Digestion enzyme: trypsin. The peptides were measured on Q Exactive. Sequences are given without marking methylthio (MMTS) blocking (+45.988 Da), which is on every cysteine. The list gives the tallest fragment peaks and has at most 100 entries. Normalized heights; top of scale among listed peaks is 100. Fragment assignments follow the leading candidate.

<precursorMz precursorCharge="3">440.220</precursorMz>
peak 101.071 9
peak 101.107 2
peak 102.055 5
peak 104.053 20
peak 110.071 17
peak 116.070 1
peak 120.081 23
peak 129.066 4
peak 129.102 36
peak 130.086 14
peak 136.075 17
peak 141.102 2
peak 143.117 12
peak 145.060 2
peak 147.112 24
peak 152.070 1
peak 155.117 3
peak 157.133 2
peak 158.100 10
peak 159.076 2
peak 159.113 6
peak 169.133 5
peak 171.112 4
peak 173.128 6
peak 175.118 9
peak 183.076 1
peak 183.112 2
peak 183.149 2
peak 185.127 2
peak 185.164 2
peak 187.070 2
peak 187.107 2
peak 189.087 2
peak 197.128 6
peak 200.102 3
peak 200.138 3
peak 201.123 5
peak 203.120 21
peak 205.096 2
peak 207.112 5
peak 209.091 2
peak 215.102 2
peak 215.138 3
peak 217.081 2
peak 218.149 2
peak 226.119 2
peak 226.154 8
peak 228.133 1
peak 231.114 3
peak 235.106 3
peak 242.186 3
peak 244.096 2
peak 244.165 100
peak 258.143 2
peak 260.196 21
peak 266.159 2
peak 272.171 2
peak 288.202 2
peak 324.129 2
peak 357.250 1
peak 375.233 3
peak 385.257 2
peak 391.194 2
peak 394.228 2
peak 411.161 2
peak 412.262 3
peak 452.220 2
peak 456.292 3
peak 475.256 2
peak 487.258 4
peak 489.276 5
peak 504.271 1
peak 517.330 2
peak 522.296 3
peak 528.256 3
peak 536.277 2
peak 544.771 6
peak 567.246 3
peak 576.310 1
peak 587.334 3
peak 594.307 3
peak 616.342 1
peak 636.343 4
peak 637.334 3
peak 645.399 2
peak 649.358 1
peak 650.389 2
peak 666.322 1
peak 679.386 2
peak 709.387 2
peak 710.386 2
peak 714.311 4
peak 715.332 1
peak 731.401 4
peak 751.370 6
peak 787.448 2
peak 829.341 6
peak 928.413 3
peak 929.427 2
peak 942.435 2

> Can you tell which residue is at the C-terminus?
Residue: lysine (K).

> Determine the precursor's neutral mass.
With 1.00728 as the proton mass, (m/z − 1.00728) × 3 = 1317.638 Da.

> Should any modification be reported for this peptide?
The answer is no.

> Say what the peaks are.
147.112 y1 +K | 260.196 y2 +L | 522.296 y4 +FD | 650.389 y5 +K | 787.448 y6 +H | 394.228 y6++ | 487.258 y8++ +GE | 544.771 y9++ +D | 594.307 y10++ +V | 231.114 b2 +MV | 129.102 y1-H2O | 130.086 y1-NH3 | 242.186 y2-H2O | 203.120 a2 | 324.129 internal-GEH | 528.256 internal-HKFD | 101.107 immonium K | 102.055 immonium E | 104.053 immonium M | 110.071 immonium H | 120.081 immonium F

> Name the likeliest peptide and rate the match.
{"MVDGEHKFDLK": "near certain, 99%"}

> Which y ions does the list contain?
y1, y2, y4, y5, y6, y8, y9 and y10.

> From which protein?
Guanosine-diphosphatase (GDA1, P32621), residues 265 to 275.

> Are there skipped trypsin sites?
Missed cleavages: 1; C-terminal to K7.